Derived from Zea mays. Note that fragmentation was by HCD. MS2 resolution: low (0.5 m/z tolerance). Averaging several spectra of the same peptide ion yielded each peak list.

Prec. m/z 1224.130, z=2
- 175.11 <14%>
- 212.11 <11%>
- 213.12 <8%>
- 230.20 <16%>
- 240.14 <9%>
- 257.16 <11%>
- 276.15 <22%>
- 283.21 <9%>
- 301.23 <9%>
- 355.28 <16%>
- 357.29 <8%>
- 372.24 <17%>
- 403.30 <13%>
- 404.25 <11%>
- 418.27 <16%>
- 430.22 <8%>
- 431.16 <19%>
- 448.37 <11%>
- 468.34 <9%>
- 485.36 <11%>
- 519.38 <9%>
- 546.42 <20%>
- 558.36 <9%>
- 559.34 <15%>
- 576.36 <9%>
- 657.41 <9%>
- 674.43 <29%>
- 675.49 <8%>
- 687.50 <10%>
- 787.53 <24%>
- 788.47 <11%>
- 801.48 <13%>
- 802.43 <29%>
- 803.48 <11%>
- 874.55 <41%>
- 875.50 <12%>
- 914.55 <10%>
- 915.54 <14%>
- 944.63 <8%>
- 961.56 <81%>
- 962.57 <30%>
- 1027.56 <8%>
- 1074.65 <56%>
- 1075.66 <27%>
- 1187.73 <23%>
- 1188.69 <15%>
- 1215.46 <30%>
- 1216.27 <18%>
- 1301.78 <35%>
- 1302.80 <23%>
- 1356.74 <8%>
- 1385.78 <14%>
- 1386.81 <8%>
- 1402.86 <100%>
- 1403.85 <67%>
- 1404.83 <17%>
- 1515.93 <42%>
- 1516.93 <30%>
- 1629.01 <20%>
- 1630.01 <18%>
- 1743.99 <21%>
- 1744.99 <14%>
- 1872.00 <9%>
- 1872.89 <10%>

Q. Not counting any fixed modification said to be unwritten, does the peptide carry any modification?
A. None.

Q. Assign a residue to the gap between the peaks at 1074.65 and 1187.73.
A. Between the peaks lies a gap of 113.08, matching leucine or isoleucine (L/I), for which the residue mass is 113.08.

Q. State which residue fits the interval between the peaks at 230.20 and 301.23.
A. The gap amounts to 71.03; the matching residue is alanine (A) at residue mass 71.04.

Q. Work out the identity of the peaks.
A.
y1	175.11
y3	418.27
y4	546.42
y5	674.43
y6	787.53
y7	874.55
y8	961.56
y9	1074.65
y10	1187.73
y11	1301.78
y12	1402.86
y13	1515.93
y14	1629.01
y15	1743.99
y16	1872.00
b2	230.20
b3	301.23
b4	448.37
b5	576.36
y5-NH3	657.41
y8-NH3	944.63
y12-NH3	1385.78
b2-H2O	212.11
b3-H2O	283.21
b4-H2O	430.22
b4-NH3	431.16
b5-H2O	558.36
b5-NH3	559.34
b6-NH3	687.50
b7-H2O	801.48
b7-NH3	802.43
b8-H2O	914.55
b8-NH3	915.54
b9-H2O	1027.56
b12-NH3	1356.74
prec-H2O^2+	1215.46
y5 isotope	675.49
y6 isotope	788.47
b7-NH3 isotope	803.48
y7 isotope	875.50
y8 isotope	962.57
y9 isotope	1075.66
y10 isotope	1188.69
y11 isotope	1302.80
y12-NH3 isotope	1386.81
y12 isotope	1403.85
y13 isotope	1516.93
y14 isotope	1630.01
y15 isotope	1744.99
y16 isotope	1872.89

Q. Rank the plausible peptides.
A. QTAFQQDLITNLLSSLQQNER, very strong, 99%

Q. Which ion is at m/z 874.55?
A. Ion y7 is the peak at m/z 874.55: the last 7 residues (SLQQNER), charge 1+.

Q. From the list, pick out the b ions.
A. b2, b3, b4 and b5.